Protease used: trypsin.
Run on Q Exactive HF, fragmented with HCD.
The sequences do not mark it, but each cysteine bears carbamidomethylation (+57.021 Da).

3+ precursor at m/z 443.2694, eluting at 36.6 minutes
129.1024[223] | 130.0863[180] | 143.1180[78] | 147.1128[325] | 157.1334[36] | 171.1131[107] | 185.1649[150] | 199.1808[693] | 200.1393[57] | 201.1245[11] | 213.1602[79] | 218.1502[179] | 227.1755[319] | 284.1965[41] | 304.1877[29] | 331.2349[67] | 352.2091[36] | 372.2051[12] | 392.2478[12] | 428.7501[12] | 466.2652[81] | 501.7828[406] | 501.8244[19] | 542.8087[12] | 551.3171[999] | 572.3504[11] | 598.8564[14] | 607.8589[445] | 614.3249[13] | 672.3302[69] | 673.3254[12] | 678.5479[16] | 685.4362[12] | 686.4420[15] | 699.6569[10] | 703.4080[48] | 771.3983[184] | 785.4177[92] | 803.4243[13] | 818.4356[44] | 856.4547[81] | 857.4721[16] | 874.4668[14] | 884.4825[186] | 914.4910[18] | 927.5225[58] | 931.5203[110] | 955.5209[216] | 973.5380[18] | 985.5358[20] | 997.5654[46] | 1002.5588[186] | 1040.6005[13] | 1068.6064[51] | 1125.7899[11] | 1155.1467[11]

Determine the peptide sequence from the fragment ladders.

The precursor's neutral mass is 1326.786 Da, given m/z 443.2694 and charge 3+.

For the y series, read from the C-terminus and start from water plus a proton (19.018):
y1 147.1128: +128.0950 = K
y2 218.1502: +71.0374 = A
y3 331.2349: +113.0847 = L/I
y 703.4080: +372.1731 = perhaps W + W
y 818.4356: +115.0276 = D
y 931.5203: +113.0847 = L/I
y 1002.5588: +71.0385 = A
The whole peptide (MH+) lies 325.23 above the last y ion, matching a gap, not read here

We read the b series from the N-terminus, starting from a proton (1.007):
b2 227.1755: +226.1682 = perhaps L/I + L/I
b 997.5654: +770.3899 = a gap, not read here
From the final b ion to the whole peptide (MH+ minus water): 312.22 = perhaps R + R

Across the two ladders, b 227.1755 to the complement of y 1002.5588: 99.07 = V

So far the sequence reads [226.1682 Da]VALD[372.1731 Da]LAK, with masses in place of the unread parts. Each L may be isoleucine.

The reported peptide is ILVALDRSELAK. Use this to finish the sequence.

Gap 226.1682 -> IL (226.168)
Gap 372.1731 -> RSE (372.176)
The whole peptide comes to 1326.787 Da, against 1326.786 measured.

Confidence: confident, 99%
Peak identities: y1+ = 147.1128, y2+ = 218.1502, y3+ = 331.2349, y6+ = 703.4080, y6++ = 352.2091, y7+ = 818.4356, y8+ = 931.5203, y8++ = 466.2652, y9+ = 1002.5588, y9++ = 501.7828, y10++ = 551.3171, y11++ = 607.8589, b2+ = 227.1755, b9+ = 997.5654, y1-H2O+ = 129.1024, y1-NH3+ = 130.0863, y2-H2O+ = 200.1393, y2-NH3+ = 201.1245, y8-NH3+ = 914.4910, y9-NH3+ = 985.5358, y10-NH3++ = 542.8087, y11-H2O++ = 598.8564, a2+ = 199.1808, int VA-CO = 143.1180, int VA = 171.1131, int LV-CO = 185.1649, int LV = 213.1602, int LVA = 284.1965